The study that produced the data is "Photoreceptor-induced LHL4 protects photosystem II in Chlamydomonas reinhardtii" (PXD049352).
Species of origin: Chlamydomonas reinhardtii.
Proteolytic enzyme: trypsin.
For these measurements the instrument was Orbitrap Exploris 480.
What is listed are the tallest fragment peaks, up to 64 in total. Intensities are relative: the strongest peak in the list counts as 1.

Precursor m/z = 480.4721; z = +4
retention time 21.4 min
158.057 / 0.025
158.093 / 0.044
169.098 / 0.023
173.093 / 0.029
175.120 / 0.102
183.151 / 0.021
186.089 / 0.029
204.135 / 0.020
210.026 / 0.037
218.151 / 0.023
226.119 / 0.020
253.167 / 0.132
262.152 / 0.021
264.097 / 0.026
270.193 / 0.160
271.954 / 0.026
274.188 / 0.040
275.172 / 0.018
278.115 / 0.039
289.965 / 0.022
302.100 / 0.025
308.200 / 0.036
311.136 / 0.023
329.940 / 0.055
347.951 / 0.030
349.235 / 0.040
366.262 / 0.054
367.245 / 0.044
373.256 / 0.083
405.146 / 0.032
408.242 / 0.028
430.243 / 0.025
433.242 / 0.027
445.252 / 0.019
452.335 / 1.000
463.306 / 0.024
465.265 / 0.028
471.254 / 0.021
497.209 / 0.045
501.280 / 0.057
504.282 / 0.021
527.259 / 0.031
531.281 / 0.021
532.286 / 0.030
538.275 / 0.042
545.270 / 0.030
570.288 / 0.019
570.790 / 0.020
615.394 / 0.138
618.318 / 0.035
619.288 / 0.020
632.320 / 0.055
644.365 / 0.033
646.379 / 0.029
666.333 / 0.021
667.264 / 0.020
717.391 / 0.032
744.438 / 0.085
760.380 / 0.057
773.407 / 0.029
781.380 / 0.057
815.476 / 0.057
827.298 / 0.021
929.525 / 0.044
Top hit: C[Carbamidomethyl]PC[Carbamidomethyl]HGSQYNAEGK[Carbamidomethyl]VVR 75%
Ion assignments: 175.120: y(1), 274.188: y(2), 373.256: y(3), 615.394: y(5), 308.200: y(5) 2+, 744.438: y(6), 815.476: y(7), 408.242: y(7) 2+, 929.525: y(8), 465.265: y(8) 2+, 827.298: b(7), 158.093: y(1)-NH3, 538.275: y(9)-NH3 2+, 405.146: b(7)-H2O 2+, 667.264: int(PC[Carbamidomethyl]HGSQ)